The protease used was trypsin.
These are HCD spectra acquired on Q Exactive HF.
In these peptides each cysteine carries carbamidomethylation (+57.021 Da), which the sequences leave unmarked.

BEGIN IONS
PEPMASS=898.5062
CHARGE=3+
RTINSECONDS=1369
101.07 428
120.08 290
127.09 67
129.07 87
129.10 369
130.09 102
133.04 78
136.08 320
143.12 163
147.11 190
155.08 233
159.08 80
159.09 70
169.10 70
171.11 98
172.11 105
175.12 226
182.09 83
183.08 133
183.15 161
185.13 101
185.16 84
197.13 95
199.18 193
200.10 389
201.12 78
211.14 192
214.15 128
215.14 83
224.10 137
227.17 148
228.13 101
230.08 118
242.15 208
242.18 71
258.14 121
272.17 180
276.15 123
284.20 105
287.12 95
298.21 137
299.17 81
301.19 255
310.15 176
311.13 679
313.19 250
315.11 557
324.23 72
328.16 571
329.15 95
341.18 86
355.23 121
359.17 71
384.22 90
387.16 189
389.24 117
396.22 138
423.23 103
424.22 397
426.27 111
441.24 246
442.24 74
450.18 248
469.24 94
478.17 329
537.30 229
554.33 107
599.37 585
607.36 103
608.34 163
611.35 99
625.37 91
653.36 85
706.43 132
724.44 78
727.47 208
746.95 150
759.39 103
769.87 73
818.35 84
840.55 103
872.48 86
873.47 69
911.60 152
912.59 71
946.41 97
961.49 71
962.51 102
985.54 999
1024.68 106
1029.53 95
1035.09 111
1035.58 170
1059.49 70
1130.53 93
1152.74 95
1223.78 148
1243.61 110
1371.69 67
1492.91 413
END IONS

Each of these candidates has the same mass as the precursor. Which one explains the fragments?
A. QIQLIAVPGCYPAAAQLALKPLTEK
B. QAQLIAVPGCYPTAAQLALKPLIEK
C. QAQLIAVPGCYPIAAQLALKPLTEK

B, peptide QAQLIAVPGCYPTAAQLALKPLIEK. Match counts for b and y ions: 3 for A, 20 for B and 12 for C.

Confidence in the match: 99%
Fragment annotation:
y1 +K: 147.11
y2 +E: 276.15
y3 +I: 389.24
y5 +PL: 599.37
y6 +K: 727.47
y7 +L: 840.55
y8 +A: 911.60
y9 +L: 1024.68
y10 +Q: 1152.74
y11 +A: 1223.78
y14 +PTA: 1492.91
y14²⁺: 746.95
y18²⁺: 985.54
y19²⁺ +V: 1035.09
b2 +QA: 200.10
b3 +Q: 328.16
b4 +L: 441.24
b5 +I: 554.33
b6 +A: 625.37
b7 +V: 724.44
y1-H2O: 129.10
y1-NH3: 130.09
y2-H2O: 258.14
y6-H2O²⁺: 355.23
b2-H2O: 182.09
b2-NH3: 183.08
b3-H2O: 310.15
b3-NH3: 311.13
b4-H2O: 423.23
b4-NH3: 424.22
b5-NH3: 537.30
b6-H2O: 607.36
b6-NH3: 608.34
b7-H2O: 706.43
a1: 101.07
a2: 172.11
int PG-CO: 127.09
int AV-CO: 143.12
int PG: 155.08
int AV: 171.11
int PL-CO: 183.15
int IA: 185.13
int VP: 197.13
int LI-CO: 199.18
int PL: 211.14
int QL-CO: 214.15
int LI: 227.17
int QL: 242.15
int LK: 242.18
int IAV: 284.20
int LIA: 298.21
int AQL: 313.19
int PGC: 315.11
int PLI: 324.23
int PTAA: 341.18
int AAQL: 384.22
int AQLI: 426.27
int PGCY: 478.17
imm. C(cam): 133.04
imm. Y: 136.08